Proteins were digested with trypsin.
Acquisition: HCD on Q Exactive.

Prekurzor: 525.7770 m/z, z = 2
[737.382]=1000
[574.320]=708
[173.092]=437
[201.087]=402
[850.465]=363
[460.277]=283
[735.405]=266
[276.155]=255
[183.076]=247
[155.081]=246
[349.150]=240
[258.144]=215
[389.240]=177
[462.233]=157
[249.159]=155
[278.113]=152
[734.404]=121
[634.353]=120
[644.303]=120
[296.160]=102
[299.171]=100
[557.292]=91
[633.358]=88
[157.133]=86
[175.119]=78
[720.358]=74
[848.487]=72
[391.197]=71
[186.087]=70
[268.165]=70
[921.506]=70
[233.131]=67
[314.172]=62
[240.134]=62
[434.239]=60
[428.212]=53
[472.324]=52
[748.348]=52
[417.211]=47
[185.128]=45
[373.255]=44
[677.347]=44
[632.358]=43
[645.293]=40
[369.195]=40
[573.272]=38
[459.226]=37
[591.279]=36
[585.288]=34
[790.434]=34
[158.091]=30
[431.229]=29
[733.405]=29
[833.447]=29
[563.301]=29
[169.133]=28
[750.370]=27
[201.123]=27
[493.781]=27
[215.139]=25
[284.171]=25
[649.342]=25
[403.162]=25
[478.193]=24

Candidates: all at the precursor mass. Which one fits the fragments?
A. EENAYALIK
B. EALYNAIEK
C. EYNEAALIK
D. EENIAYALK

Chosen: B (EALYNAIEK).

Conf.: almost certain, 99%
Peak annotations: y(6) 737.38; y(5) 574.32; a(2) 173.09; b(2) 201.09; y(7) 850.47; y(4) 460.28; y(2) 276.16; b(2)-H2O 183.08; int. YNA 349.15; y(2)-H2O 258.14; y(3) 389.24; int. ALYN 462.23; int. YN 278.11; b(6)-H2O 644.30; b(3)-H2O 296.16; int. NAI 299.17; y(5)-NH3 557.29; int. AL-CO 157.13; y(6)-NH3 720.36; int. LYN 391.20; int. NA 186.09; y(8) 921.51; b(3) 314.17; int. NAIE 428.21; int. AL 185.13; b(6)-NH3 645.29; y(6)++ 369.20; b(5)-H2O 573.27; b(4)-H2O 459.23; b(5) 591.28; int. NA-CO 158.09; y(7)-NH3 833.45